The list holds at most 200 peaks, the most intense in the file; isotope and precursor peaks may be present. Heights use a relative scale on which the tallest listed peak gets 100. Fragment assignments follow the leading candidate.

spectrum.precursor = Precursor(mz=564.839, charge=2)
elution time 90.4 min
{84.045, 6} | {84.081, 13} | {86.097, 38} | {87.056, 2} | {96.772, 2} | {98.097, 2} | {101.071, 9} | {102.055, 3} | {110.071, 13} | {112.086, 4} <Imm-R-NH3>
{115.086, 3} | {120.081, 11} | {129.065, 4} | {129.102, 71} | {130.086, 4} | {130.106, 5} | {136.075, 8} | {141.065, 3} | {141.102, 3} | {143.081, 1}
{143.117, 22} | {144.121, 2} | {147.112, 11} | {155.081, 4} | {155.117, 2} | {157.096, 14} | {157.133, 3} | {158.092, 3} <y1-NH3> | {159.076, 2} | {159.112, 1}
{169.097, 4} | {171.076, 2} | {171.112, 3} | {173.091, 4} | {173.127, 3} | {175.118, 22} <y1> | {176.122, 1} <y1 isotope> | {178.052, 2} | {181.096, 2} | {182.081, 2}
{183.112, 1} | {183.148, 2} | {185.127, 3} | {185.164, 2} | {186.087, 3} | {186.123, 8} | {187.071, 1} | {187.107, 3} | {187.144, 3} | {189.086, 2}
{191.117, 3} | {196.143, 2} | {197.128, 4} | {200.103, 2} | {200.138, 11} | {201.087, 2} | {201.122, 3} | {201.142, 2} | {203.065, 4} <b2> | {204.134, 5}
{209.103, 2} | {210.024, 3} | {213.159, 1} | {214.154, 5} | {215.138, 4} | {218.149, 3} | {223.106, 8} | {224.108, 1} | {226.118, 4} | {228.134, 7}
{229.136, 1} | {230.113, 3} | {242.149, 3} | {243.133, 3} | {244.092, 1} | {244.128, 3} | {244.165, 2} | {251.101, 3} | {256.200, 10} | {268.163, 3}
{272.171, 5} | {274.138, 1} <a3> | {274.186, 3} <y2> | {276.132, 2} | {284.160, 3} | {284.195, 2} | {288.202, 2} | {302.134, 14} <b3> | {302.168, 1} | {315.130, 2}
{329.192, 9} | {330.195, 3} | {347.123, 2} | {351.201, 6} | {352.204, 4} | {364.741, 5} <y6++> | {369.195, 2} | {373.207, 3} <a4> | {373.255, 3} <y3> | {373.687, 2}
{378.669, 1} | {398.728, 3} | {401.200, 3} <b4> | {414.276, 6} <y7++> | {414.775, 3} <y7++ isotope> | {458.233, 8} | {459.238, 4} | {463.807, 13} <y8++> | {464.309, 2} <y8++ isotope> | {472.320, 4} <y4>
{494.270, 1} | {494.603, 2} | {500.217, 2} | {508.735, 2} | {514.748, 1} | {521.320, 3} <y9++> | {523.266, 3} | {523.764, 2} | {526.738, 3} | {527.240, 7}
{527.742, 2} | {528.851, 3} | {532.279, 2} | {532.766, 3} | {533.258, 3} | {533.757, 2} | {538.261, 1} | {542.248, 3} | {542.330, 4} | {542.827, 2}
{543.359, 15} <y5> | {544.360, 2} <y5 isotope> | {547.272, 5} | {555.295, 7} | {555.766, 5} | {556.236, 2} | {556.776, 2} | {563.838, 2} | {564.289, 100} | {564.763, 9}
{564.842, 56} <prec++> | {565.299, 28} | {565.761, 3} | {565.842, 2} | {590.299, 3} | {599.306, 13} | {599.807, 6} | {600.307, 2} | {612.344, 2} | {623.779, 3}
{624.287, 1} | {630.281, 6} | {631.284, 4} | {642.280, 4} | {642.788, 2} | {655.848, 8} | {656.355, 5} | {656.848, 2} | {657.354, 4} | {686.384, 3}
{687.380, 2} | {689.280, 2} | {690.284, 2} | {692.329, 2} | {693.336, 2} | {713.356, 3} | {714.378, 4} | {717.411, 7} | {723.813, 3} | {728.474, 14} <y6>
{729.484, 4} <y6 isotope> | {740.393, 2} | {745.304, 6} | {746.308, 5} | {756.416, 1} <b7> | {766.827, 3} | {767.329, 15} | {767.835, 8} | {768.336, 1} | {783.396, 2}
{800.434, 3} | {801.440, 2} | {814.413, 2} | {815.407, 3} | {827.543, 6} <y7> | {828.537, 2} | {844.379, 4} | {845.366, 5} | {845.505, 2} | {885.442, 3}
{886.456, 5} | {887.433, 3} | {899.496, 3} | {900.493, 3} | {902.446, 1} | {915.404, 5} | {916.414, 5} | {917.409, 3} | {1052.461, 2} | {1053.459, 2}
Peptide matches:
1. SDVVK(+57.02)AVVVR [90%]
Modifications: carbamidomethylation on K5; Elemental formula: C49H89N15O15; Bonds covered: 9 of 9; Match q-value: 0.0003; Neutral mass: 1127.663 Da; Residues whose order the peaks leave open: none

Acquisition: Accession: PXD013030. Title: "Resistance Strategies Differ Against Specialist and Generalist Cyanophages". Experimental condition: organism: Synechococcus; treatment: cyanophage infection. The protease used was trypsin. The measurements used Q Exactive as the mass spectrometer and HCD for fragmentation.